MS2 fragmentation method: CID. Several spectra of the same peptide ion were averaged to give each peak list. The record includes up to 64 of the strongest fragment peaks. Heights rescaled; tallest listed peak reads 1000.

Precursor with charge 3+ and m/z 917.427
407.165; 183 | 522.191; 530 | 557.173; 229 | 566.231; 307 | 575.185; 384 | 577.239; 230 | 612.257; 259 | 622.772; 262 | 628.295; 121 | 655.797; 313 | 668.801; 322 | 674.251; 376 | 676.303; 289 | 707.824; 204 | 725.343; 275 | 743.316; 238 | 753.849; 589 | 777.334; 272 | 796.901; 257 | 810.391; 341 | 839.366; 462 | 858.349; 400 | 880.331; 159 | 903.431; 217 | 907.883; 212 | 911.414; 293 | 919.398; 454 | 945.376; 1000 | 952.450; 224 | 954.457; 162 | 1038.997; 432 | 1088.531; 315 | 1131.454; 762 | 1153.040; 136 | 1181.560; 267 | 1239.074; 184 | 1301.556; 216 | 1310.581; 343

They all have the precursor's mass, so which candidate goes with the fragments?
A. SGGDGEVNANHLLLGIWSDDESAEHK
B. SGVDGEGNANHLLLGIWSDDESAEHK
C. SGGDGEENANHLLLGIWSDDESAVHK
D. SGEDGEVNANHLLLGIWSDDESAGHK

D: SGEDGEVNANHLLLGIWSDDESAGHK. Tally of matched b and y ions: 0 for A, 0 for B, 0 for C and 22 for D.

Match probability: 99%
Fragment assignments: {"y6": 628.295, "y7": 743.316, "y8": 858.349, "y9": 945.376, "y10": 1131.454, "y10++": 566.231, "y11++": 622.772, "y12": 1301.556, "y13++": 707.824, "y19++": 1038.997, "y20++": 1088.531, "y21++": 1153.040, "y22++": 1181.560, "y23++": 1239.074, "b6": 575.185, "b7": 674.251, "b12++": 612.257, "b13++": 668.801, "b14++": 725.343, "b15++": 753.849, "b16++": 810.391, "b17++": 903.431, "b6-H2O": 557.173, "precursor-H2O+++": 911.414}